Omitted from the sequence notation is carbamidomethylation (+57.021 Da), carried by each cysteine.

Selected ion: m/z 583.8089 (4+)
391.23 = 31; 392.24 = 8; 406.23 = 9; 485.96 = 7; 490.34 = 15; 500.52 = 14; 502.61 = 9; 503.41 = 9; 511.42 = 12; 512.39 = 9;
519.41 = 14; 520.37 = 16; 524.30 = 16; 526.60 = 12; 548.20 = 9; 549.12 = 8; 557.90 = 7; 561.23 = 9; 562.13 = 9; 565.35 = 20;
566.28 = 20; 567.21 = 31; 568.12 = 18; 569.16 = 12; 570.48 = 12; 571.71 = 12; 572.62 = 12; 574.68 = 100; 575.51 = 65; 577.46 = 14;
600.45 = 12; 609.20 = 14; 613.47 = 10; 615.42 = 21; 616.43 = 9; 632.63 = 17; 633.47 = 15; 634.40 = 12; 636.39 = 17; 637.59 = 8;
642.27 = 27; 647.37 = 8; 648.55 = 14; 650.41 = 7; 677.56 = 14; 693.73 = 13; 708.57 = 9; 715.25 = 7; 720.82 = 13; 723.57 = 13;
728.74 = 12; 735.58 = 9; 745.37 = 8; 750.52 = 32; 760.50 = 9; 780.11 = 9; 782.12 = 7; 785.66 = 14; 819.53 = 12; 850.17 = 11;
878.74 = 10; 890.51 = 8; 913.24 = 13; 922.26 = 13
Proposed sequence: LLKDLINKQTWTDEGSVSER
Posterior probability: 90%
Mods: none | Chemical formula: C101H166N28O35 | Theoretical neutral mass: 2331.2070 Da | Error: -0.2 ppm | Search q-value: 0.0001 | Source protein: Endoplasmic reticulum aminopeptidase 1 (Erap1, Q9JJ22) | Protein's organism: Rattus norvegicus | Measured neutral mass: 2331.206 Da | Residues whose order the peaks leave open: L1-W11, S18-R20
Peak identities: {"y(3)": 391.23, "b(14)+++": 567.21, "y(4)": 490.34, "y(5)": 577.46, "b(13)++": 785.66, "b(11)++": 677.56, "b(16)++": 922.26, "b(14)++": 850.17, "b(15)++": 878.74, "y(3) M+1": 392.24, "b(12)+++": 485.96}

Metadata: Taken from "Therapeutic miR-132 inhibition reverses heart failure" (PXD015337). The sample was sourced from Rattus norvegicus. Experimental condition: material: neonatal rat cardiomyocytes, membrane protein fraction. The digest was prepared with trypsin. Acquired on Orbitrap Fusion Lumos. Fragments were measured at unit resolution, so match them within 0.5 m/z.